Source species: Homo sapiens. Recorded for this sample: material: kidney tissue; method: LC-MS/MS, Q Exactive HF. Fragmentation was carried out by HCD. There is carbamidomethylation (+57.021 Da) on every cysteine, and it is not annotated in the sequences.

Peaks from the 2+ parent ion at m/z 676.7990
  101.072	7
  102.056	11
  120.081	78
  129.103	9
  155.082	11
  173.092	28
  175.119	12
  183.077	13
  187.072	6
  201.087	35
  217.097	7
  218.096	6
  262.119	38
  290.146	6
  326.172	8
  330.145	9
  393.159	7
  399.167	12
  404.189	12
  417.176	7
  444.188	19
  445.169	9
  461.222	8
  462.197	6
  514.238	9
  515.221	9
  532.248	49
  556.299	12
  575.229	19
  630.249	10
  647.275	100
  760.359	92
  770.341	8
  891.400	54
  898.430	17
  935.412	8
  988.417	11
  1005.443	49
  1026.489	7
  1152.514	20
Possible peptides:
1. EAFNMIDQNRD: 99%
Mods: none; Molecular formula: C55H85N17O21S; Observed mass: 1351.583 Da; Residues whose order the peaks leave open: E1-A2, R10-D11
Marked peaks:
imm. Q: 101.072
a1: 102.056
imm. F: 120.081
a2: 173.092
b2-H2O: 183.077
b2: 201.087
internal FN: 262.119
y2: 290.146
b3-H2O: 330.145
internal FNM: 393.159
y3: 404.189
b4-H2O: 444.188
b4-NH3: 445.169
b4: 462.197
y4-H2O: 514.238
y4-NH3: 515.221
y4: 532.248
b5-H2O: 575.229
y5-NH3: 630.249
y5: 647.275
y6: 760.359
y7: 891.400
y8-NH3: 988.417
y8: 1005.443
y9: 1152.514